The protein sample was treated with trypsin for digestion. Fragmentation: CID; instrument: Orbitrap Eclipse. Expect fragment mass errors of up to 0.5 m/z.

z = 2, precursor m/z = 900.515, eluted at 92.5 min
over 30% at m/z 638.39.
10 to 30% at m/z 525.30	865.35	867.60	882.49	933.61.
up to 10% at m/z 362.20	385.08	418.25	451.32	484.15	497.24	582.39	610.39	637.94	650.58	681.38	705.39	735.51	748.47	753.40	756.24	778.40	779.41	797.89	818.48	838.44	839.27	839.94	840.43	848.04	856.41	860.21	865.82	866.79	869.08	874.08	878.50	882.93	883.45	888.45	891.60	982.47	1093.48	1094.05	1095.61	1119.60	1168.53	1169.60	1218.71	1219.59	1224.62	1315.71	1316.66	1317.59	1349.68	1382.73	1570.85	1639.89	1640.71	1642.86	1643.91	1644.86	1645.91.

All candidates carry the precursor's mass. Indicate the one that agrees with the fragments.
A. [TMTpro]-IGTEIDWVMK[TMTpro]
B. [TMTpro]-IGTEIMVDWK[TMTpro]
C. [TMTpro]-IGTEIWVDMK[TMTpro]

Choice A ([TMTpro]-IGTEIDWVMK[TMTpro]). b and y ions matched in the spectrum: 15 for A, 9 for B and 11 for C.

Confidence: near certain
Identified fragments:
  451.32 y1 +K[TMTpro]
  582.39 y2 +M
  681.38 y3 +V
  867.60 y4 +W
  982.47 y5 +D
  1095.61 y6 +I
  1224.62 y7 +E
  1382.73 y9 +GT
  418.25 b1 +[TMTpro]-I
  705.39 b4 +GTE
  818.48 b5 +I
  933.61 b6 +D
  1119.60 b7 +W
  1218.71 b8 +V
  1349.68 b9 +M
  891.60 precursor-18(2+)
  1219.59 b8 M+1